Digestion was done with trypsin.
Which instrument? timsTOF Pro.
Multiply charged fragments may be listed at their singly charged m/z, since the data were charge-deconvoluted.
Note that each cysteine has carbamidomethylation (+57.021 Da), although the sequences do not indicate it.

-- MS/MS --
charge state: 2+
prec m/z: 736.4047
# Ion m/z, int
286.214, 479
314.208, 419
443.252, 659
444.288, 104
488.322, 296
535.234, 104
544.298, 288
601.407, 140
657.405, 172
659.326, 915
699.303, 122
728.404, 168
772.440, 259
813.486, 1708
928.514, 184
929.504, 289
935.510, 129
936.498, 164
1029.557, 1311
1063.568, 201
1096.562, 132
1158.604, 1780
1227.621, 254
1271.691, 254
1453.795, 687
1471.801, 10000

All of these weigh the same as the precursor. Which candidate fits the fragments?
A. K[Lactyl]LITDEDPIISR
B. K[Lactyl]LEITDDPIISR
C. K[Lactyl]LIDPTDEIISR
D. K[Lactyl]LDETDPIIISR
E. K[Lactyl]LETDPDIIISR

Best fit: E

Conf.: probable, 90%
Labelled peaks:
488.32  y4
601.41  y5 +I
813.49  y7 +PD
928.51  y8 +D
1029.56  y9 +T
1158.60  y10 +E
1271.69  y11 +L
314.21  b2 +K[Lactyl]L
443.25  b3 +E
544.30  b4 +T
659.33  b5 +D
286.21  a2
1471.80  parent